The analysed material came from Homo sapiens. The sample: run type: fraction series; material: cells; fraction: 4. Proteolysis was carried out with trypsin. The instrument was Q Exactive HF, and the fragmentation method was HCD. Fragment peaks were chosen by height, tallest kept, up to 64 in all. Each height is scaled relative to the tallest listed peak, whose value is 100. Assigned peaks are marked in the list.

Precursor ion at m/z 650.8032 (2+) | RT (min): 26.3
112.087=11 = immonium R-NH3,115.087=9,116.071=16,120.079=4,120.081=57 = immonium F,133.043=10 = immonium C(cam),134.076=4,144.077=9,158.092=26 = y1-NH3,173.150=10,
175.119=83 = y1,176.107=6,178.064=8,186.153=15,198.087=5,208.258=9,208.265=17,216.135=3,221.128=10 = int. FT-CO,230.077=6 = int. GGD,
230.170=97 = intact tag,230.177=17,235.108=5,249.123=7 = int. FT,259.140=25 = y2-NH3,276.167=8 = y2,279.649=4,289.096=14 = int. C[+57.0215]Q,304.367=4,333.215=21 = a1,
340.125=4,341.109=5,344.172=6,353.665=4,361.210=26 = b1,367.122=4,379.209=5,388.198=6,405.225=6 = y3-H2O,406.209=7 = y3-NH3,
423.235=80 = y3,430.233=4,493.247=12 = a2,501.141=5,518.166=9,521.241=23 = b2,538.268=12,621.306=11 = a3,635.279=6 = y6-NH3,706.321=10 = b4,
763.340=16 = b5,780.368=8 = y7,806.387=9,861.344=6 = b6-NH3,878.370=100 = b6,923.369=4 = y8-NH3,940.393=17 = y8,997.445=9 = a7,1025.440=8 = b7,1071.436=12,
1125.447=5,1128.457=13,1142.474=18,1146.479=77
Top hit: [+229.1629]-MC[+57.0215]QGGDFTR
Confidence: 99%
Modifications: a TMT 6/10/11-plex tag on the N-terminus and carbamidomethylation on C2; Chemical formula: C50[13C]4H86N15[15N]O17S2; Theoretical neutral mass: 1299.5903 Da; Mass error: +1.2 ppm; Matched intensity: 68%; Bond coverage: 7 of 8; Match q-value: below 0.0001; Precursor neutral mass: 1299.592 Da; Order taken from the database: Q3-G4